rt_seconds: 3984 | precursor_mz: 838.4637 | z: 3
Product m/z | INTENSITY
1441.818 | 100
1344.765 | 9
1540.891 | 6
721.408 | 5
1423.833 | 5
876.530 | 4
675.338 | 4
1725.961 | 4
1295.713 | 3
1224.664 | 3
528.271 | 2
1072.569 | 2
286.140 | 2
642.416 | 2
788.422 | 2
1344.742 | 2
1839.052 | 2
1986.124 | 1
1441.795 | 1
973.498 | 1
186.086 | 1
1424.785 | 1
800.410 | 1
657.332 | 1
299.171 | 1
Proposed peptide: GDILEFLGQVPPGTNVPHPTLLAK, 0.90
Formula: C116H185N29O33 | Calculated mass: 2512.3690 Da | Precursor error: +0.1 ppm | Backbone bonds with an ion: 9 of 23 | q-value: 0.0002 | Protein match: Dihydrolipoamide acetyltransferase component of pyruvate dehydrogenase complex (Dbct, Q9VXY3) | Location: 192-215 | Taxon: Drosophila melanogaster | Stretches of unproven order: G1-I3, L4-E5, G8-Q9, P12-V16, P17-H18, P19-K24
Ion assignments:
186.086  internal GQ
286.140  b3
299.171  internal LGQ
528.271  b5
642.416  y6
657.332  b6-H2O
675.338  b6
721.408  y14^2
788.422  b7
876.530  y8
973.498  b9
1072.569  b10
1344.765  y13
1424.785  y14-NH3
1441.818  y14
1540.891  y15
1725.961  y17
1839.052  y18
1986.124  y19

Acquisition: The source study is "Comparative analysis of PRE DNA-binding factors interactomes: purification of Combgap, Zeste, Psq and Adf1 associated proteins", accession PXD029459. The sample under study is from Drosophila melanogaster. The proteins underwent trypsin digestion. For these measurements the instrument was Orbitrap Fusion Lumos.